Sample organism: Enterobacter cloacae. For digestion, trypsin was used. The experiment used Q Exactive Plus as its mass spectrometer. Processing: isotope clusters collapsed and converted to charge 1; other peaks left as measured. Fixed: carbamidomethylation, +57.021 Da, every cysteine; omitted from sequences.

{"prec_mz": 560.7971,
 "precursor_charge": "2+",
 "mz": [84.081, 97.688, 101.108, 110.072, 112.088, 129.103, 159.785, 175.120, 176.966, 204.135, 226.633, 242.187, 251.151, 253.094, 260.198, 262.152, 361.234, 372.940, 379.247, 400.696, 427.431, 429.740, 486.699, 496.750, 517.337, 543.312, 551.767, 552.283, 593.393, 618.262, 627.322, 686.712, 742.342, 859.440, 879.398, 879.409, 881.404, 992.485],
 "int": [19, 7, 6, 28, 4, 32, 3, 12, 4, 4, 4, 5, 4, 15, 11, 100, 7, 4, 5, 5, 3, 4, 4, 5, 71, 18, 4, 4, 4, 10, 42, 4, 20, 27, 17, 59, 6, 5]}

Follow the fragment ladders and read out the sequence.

Precursor neutral mass is 1119.580 Da (m/z 560.7971, charge state 2+).

The y series is read from the C-terminus and starts from water plus a proton (19.018):
y1 175.120: +156.102 = R
y2 262.152: +87.032 = S
y 627.322: +365.170 = a gap, not read here
y 742.342: +115.020 = D
y 879.409: +137.067 = H
y 992.485: +113.076 = L/I
Last y -> MH+ (whole peptide): 128.10 = K

The b-ion series, read from the N-terminus, with a start of 1.007 (one proton):
b2 242.187: +241.180 = possibly K + L/I
b3 379.247: +137.060 = H
b 859.440: +480.193 = a gap, not read here
Difference between MH+ less water and the last b ion: 243.14 = possibly D + K, or R + S

From these steps alone: KLHD<365.170>SR. L stands for leucine or isoleucine, which have the same mass.

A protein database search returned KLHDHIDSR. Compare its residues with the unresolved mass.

The gap of 365.170 is HID, calculated 365.170.
Whole peptide: calculated 1119.579 Da, measured 1119.580.

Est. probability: 99%
Assigned peaks: 84.081 immonium K-NH3, 101.108 a1+, 110.072 immonium H, 112.088 immonium R-NH3, 175.120 y1+, 242.187 b2+, 251.151 internal LH, 253.094 internal HD, 262.152 y2+, 361.234 b3-H2O+, 379.247 b3+, 496.750 y8++, 552.283 prec-NH3++, 627.322 y5+, 742.342 y6+, 859.440 b7+, 879.409 y7+, 992.485 y8+